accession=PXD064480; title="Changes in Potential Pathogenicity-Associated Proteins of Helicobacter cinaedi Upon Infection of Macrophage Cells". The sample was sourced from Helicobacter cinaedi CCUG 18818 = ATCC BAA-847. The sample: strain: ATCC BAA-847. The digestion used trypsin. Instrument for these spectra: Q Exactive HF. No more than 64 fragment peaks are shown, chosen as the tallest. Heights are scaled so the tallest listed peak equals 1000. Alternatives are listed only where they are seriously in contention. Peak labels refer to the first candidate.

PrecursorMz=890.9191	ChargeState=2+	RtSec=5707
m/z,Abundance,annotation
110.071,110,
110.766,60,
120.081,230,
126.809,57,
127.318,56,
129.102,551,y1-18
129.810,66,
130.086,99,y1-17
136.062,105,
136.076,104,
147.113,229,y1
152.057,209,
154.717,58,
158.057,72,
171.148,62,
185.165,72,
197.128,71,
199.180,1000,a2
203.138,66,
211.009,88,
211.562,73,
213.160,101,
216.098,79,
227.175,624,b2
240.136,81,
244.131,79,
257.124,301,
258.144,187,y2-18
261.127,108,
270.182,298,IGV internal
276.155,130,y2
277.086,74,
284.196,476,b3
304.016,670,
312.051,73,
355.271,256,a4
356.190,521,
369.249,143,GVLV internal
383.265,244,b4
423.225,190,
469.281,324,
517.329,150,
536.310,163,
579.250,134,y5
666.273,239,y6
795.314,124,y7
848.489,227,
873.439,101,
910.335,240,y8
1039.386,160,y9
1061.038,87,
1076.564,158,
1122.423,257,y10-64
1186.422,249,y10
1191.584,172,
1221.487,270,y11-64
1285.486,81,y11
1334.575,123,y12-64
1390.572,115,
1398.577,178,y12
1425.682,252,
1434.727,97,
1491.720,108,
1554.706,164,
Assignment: LIGVLVM(ox)EDESGMDEK
Confidence: 99%
PTMs: oxidation on M7; Formula: C74H125N17O29S2; Mass error: -1.9 ppm; Share of listed intensity explained: 51%; Backbone bonds with an ion: 12 of 15; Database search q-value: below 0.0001; Taxon: Helicobacter cinaedi; Precursor neutral mass: 1779.824 Da